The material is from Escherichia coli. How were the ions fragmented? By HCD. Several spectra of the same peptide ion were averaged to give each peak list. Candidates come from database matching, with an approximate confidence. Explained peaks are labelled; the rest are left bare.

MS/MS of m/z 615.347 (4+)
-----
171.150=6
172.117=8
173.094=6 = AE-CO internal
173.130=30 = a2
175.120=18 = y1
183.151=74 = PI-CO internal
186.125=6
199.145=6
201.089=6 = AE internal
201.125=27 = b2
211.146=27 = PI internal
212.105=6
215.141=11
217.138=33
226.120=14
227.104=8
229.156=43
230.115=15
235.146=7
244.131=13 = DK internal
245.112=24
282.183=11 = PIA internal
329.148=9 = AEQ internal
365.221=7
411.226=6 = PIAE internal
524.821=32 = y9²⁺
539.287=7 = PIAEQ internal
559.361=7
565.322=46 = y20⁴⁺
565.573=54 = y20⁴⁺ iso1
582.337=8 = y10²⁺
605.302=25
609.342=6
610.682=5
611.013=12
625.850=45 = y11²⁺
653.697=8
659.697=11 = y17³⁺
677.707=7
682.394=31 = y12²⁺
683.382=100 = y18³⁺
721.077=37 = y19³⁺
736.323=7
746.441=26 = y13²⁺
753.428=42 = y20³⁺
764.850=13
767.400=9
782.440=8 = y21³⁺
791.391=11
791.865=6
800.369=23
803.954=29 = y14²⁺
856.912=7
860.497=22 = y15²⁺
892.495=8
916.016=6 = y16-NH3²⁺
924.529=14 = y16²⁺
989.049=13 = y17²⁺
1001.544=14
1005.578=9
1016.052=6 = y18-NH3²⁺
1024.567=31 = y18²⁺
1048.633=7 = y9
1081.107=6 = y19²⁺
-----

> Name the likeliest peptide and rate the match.
LSPIAEQLDKISDGYISALLRR, high